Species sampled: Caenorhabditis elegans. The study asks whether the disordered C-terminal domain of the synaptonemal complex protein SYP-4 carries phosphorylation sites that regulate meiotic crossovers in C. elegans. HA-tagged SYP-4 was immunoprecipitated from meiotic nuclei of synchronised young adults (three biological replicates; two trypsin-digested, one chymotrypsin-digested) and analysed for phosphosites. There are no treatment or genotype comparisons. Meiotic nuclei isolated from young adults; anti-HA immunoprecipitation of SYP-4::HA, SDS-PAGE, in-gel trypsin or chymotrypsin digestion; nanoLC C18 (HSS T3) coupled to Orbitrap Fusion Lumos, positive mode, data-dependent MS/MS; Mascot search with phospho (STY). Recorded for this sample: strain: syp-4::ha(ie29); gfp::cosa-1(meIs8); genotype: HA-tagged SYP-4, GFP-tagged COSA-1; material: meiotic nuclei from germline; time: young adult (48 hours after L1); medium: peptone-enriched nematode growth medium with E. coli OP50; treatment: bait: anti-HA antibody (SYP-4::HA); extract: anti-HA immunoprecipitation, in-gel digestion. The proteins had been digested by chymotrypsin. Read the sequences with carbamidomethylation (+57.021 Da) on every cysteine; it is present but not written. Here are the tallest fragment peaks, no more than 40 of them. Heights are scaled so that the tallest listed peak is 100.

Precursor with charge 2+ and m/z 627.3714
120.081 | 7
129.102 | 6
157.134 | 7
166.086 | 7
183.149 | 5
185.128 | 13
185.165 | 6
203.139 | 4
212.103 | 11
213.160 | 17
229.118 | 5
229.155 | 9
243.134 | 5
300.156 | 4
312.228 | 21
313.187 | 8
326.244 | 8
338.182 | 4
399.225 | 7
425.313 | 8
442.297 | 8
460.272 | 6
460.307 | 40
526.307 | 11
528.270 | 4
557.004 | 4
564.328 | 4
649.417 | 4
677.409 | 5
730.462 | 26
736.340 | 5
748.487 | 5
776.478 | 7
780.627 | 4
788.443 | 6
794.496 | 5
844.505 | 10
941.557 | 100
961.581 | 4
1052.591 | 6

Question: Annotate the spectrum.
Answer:
  166.086 y1 +F
  730.462 y6
  844.505 y7 +N
  941.557 y8 +P
  185.128 b2 +LA
  313.187 b3 +Q
  1052.591 y9-NH3
  157.134 a2
  185.165 int. IV-CO
  212.103 int. PN
  213.160 int. IV
  564.328 int. PNPVR
  677.409 int. PNPVRI
  120.081 Imm-F

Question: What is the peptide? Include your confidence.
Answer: LAQPNPVRIVF
Conf.: 99%
Could also be: -